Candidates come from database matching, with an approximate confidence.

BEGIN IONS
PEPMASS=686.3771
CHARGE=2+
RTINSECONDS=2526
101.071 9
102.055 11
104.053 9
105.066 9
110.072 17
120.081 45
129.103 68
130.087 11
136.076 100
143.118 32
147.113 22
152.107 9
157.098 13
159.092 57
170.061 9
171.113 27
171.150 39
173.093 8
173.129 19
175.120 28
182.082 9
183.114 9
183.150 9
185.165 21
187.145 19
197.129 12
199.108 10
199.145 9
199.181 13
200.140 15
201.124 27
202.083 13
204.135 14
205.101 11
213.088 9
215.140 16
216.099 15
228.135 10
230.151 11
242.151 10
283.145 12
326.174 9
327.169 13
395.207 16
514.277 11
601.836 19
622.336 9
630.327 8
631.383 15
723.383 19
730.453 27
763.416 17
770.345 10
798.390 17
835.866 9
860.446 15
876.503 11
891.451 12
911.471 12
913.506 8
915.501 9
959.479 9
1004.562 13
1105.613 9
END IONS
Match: LTELTAISPVDGR, high
Modifications: none | Molecular formula: C59H102N16O21 | Monoisotopic mass: 1370.7405 Da | Intensity explained: 10%
Assignments: 102.055 immonium E, 175.120 y1, 187.145 a2, 197.129 b2-H2O, 215.140 b2, 326.174 b3-H2O, 630.327 y6, 915.501 y9

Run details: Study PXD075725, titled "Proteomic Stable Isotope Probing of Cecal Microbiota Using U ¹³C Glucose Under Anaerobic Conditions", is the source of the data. Experimental condition: organism: mouse cecal microbiota; treatment: 100% U-13C glucose labelling; medium: deoxygenated M9 medium with 0.3 g/L sodium thioglycolate; setting: anaerobic incubation. Digestion enzyme: trypsin. Note that the data were acquired on Orbitrap Fusion Lumos with HCD fragmentation.